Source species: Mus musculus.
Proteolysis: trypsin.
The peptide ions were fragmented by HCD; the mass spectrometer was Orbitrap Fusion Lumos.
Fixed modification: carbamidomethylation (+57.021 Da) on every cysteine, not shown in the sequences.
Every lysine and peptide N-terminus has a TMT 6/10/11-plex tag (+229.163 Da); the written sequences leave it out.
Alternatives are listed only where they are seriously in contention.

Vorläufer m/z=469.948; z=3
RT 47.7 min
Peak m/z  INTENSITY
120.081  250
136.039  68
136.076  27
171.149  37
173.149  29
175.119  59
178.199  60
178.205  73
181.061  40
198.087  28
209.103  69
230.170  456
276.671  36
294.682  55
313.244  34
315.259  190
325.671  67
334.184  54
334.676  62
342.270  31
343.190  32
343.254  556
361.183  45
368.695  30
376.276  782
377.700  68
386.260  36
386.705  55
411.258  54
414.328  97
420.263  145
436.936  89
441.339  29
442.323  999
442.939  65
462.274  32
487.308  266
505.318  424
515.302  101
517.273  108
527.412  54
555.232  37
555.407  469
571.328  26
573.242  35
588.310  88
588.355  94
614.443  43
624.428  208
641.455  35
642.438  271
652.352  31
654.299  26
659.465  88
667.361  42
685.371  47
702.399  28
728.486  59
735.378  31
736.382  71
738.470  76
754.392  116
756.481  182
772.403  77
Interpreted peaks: 376.276 = y1 +K, 505.318 = y2 +E, 652.352 = y3 +M(ox), 343.254 = b1 +I, 442.323 = b2 +V, 555.407 = b3 +L, 642.438 = b4 +S, 756.481 = b5 +N, 487.308 = y2-H2O, 588.355 = y3-CH4SO, 702.399 = y4-CH4SO, 624.428 = b4-H2O, 738.470 = b5-H2O, 315.259 = a1, 414.328 = a2, 527.412 = a3, 614.443 = a4, 728.486 = a5, 230.170 = intact tag
Interpretation: IVLSNM(ox)EK (secure, 99%)
Explained intensity: 66%; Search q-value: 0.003; Species: Mus musculus; Measured neutral mass: 1406.822 Da